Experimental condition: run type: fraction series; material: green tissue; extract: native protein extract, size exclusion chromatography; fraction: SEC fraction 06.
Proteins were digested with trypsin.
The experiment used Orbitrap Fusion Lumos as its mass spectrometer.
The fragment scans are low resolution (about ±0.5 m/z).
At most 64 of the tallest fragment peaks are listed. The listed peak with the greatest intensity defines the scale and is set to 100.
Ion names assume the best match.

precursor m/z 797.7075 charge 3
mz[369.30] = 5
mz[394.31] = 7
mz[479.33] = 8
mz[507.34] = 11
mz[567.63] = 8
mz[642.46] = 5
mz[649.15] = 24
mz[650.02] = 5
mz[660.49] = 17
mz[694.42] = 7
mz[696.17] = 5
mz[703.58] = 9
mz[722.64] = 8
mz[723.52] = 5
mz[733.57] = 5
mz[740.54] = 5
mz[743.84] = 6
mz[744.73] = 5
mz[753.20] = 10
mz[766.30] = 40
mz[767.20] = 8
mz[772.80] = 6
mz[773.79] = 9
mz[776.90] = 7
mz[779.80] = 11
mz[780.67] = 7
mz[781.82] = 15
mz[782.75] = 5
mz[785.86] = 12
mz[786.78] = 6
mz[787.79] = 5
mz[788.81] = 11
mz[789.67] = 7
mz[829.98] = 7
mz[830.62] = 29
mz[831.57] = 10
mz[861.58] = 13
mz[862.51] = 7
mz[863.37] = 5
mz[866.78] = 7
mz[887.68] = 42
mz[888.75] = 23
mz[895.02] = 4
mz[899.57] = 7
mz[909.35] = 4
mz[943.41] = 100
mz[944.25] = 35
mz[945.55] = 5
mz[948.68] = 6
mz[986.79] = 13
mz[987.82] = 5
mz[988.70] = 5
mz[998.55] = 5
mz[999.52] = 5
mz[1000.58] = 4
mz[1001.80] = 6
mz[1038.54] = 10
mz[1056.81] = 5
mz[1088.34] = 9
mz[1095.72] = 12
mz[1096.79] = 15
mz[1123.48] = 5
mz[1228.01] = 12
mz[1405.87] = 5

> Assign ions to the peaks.
660.49: y6
773.79: y7
830.62: y8
887.68: y9
986.79: y10
567.63: y11^2
649.15: y12^2
722.64: y13^2
766.30: y14^2
943.41: y17^2
394.31: b3
507.34: b4
733.57: b6
861.58: b7
948.68: b8
1095.72: b9
1405.87: b11
703.58: b11^2
753.20: b12^2
781.82: b13^2
866.78: b15^2
1123.48: b20^2
642.46: y6-18
479.33: a4
831.57: y8 13C
862.51: b7 13C
888.75: y9 13C
987.82: y10 13C

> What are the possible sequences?
YDDLPEQSFYM(ox)VGGIDEVVAK
Confidence: secure, 99%
Close rivals: none